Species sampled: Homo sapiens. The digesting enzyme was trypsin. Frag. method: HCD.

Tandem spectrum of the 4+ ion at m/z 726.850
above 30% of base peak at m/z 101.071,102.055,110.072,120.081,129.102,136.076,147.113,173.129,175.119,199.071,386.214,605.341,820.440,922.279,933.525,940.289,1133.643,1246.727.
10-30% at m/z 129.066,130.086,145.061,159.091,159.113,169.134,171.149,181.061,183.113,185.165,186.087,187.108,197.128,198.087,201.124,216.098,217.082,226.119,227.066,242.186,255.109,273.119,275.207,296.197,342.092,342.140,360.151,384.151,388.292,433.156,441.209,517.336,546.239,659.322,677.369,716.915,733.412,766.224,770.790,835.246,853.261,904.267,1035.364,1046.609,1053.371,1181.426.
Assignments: y1-H2O at 129.102 | y7 at 820.440 | y10 at 1133.643 | immonium Q at 101.071 | y8 at 933.525 | b9-H2O at 940.289 | y11 at 1246.727 | immonium H at 110.072 | a1 at 102.055 | y1 at 147.113 | int(SL-CO) at 173.129 | int(QSG) at 273.119 | int(SL) at 201.124 | b2-H2O at 227.066 | b10-H2O at 1053.371 | y6 at 733.412 | y9 at 1046.609 | y2 at 275.207 | int(GQ) at 186.087 | int(QS-H2O) at 198.087 | b7-H2O at 766.224 | a2 at 217.082 | b8-H2O at 853.261 | int(SV-CO) at 159.113 | y1-NH3 at 130.086 | int(QSG-H2O) at 255.109 | int(SG) at 145.061 | y3 at 388.292 | int(QS) at 216.098 | int(SL-H2O) at 183.113 | int(SV) at 187.108 | int(SSEE) at 433.156 | y13^2+ at 716.915 | y4 at 517.336 | b11-H2O at 1181.426 | b3-H2O at 342.092 | int(LK) at 242.186 | int(SGQS) at 360.151 | b15-H2O^2+ at 770.790
ID: EDDDGDHSSLQSGQSVISLLSSEELKK isolated at M+1 (prob. 90%)
PTMs: none
Formula: C119H195N33O51
Calculated monoisotopic mass: 2902.3680 Da
Explained intensity: 66%
Measured neutral mass: 2903.371 Da (M+1 peak)
Order not fixed by the main ion series: E1-Q14, S15-V16, S22-E23